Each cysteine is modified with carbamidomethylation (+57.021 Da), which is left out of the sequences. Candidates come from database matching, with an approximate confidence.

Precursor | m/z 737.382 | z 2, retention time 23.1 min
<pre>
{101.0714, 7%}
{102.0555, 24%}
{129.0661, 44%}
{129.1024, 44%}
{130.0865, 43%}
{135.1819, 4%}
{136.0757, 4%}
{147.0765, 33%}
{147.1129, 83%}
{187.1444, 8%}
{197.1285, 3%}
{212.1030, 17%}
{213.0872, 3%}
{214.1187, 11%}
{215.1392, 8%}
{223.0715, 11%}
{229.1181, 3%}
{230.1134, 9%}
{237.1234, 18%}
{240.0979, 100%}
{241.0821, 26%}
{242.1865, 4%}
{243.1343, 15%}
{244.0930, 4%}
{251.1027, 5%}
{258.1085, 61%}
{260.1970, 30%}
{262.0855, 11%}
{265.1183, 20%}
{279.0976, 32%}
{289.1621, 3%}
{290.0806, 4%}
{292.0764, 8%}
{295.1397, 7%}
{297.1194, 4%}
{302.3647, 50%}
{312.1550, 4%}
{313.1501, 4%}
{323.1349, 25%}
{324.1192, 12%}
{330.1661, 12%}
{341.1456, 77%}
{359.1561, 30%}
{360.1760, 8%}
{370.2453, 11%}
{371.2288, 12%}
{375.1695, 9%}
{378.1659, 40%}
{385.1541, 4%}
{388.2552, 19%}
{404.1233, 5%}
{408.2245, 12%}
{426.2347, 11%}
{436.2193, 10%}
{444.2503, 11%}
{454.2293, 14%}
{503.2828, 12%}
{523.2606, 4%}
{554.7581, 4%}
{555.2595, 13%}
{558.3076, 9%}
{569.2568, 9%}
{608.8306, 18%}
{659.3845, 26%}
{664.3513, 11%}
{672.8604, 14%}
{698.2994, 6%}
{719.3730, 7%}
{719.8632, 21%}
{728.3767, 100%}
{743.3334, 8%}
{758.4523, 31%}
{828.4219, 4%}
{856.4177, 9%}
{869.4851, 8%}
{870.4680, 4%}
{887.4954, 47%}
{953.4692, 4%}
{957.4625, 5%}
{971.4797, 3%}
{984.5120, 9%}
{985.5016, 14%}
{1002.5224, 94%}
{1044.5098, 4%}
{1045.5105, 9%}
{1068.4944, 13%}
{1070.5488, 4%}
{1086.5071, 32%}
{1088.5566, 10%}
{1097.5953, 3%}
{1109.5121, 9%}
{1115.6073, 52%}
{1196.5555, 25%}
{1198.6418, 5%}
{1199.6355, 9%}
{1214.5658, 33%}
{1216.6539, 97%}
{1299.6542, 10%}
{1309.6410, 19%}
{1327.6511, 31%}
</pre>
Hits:
- EQTLDEVRDQIK - 0.99
Modified residues: none; Molecular formula: C61H104N18O24; Calculated mass: 1472.7471 Da; Cleavages seen: 11 of 11; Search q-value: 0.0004; Neutral mass: 1472.749 Da; Residues the ladder does not order: none
Interpreted peaks:
ion	m/z
y1+	147.1129
y2+	260.1970
y3+	388.2552
y4+	503.2828
y5+	659.3845
y6+	758.4523
y7+	887.4954
y7++	444.2503
y8+	1002.5224
y9+	1115.6073
y9++	558.3076
y10+	1216.6539
y10++	608.8306
y11++	672.8604
b2+	258.1085
b3+	359.1561
b8+	971.4797
b9+	1086.5071
b10+	1214.5658
b11+	1327.6511
y1-H2O+	129.1024
y1-NH3+	130.0865
y2-H2O+	242.1865
y3-H2O+	370.2453
y3-NH3+	371.2288
y7-H2O+	869.4851
y7-NH3+	870.4680
y8-H2O+	984.5120
y8-NH3+	985.5016
y9-H2O+	1097.5953
y10-H2O+	1198.6418
y10-NH3+	1199.6355
y11-NH3++	664.3513
b2-H2O+	240.0979
b2-NH3+	241.0821
b3-H2O+	341.1456
b4-H2O+	454.2293
b5-H2O+	569.2568
b6-H2O+	698.2994
b8-H2O+	953.4692
b9-H2O+	1068.4944
b10-H2O+	1196.5555
b11-H2O+	1309.6410
a1+	102.0555
a2+	230.1134
a11+	1299.6542
prec-H2O++	728.3767
internal TL-CO	187.1444
internal TL-H2O	197.1285
internal TL	215.1392
internal LD	229.1181
internal DQ	244.0930
internal TLD-H2O	312.1550
internal TLD	330.1661
Q immonium	101.0714

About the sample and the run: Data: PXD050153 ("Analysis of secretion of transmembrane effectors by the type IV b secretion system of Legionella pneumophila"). This sample is of Legionella pneumophila origin. Proteins were digested with trypsin. Precursors were fragmented using HCD; instrument: Q Exactive.